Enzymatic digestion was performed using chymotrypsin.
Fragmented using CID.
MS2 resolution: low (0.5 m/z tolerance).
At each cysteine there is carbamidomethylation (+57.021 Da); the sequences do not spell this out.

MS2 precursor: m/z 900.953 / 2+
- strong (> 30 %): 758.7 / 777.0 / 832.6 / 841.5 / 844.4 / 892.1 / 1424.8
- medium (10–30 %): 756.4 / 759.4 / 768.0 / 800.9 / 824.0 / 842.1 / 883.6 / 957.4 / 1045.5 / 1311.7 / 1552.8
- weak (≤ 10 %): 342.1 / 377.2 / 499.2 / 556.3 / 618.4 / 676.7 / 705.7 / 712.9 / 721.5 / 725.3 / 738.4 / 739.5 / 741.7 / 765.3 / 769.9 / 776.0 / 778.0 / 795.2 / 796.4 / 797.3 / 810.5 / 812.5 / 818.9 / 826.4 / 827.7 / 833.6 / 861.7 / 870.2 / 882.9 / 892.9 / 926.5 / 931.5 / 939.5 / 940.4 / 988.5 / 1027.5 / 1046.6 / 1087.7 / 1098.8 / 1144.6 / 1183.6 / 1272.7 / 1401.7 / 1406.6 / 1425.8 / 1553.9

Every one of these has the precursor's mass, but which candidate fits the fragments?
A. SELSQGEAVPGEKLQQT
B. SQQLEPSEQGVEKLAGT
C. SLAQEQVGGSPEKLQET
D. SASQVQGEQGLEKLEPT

C, that is, SLAQEQVGGSPEKLQET.

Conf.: 99%
Fragment ions:
377.2: y(3)
618.4: y(5)
712.9: b(14)(2+)
738.4: b(7)-H2O
756.4: b(7)
765.3: y(14)(2+)
768.0: b(15)-H2O(2+)
777.0: b(15)(2+)
796.4: b(8)-NH3
800.9: y(15)(2+)
826.4: y(7)-H2O
832.6: b(16)-H2O(2+)
841.5: b(16)(2+)
844.4: y(7)
892.1: p-H2O(2+)
931.5: y(8)
939.5: b(10)-H2O
957.4: b(10)
988.5: y(9)
1027.5: y(10)-H2O
1045.5: y(10)
1046.6: y(10) 13C
1144.6: y(11)
1183.6: b(12)
1272.7: y(12)
1311.7: b(13)
1401.7: y(13)
1424.8: b(14)
1425.8: b(14) 13C
1552.8: b(15)
1553.9: b(15) 13C